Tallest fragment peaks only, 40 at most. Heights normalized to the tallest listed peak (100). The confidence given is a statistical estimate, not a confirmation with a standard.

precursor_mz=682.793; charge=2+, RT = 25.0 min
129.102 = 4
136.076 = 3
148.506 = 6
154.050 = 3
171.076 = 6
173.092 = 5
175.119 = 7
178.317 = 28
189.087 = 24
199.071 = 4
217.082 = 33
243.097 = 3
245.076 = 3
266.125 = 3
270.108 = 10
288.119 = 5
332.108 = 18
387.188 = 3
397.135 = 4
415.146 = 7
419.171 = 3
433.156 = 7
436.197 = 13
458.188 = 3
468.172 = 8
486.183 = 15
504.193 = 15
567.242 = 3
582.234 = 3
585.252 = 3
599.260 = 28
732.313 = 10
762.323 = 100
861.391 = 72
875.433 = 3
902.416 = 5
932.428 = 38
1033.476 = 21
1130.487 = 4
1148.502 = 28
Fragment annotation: 175.12: y1+ | 436.20: y3+ | 599.26: y4+ | 762.32: y5+ | 932.43: y7+ | 1033.48: y8+ | 1148.50: y9+ | 217.08: b2+ | 332.11: b3+ | 433.16: b4+ | 419.17: y3-NH3+ | 582.23: y4-NH3+ | 1130.49: y9-H2O+ | 199.07: b2-H2O+ | 415.15: b4-H2O+ | 585.25: b6-H2O+ | 189.09: a2+ | 245.08: internal ED | 387.19: internal DTGI | 136.08: immonium Y
Best hit: SEDTGIYYC[+71.0371]SR
Reliability: 0.75
Could also be: none
Precursor neutral mass: 1363.571 Da

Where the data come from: Organism: Homo sapiens. Immunoprecipitation with anti-THP+EHP antibody; urea denaturation, TCEP reduction, chloroacetamide alkylation, PNGase F deglycosylation, trypsin/LysC or chymotrypsin digestion, C18 cleanup; Orbitrap Fusion Lumos (CID or EThcD) or Exploris 480 with FAIMS. Conditions of this sample: method: Orbitrap Fusion Lumos, trypsin digest, EThcD. Cleaved with trypsin. How were the ions fragmented? By HCD.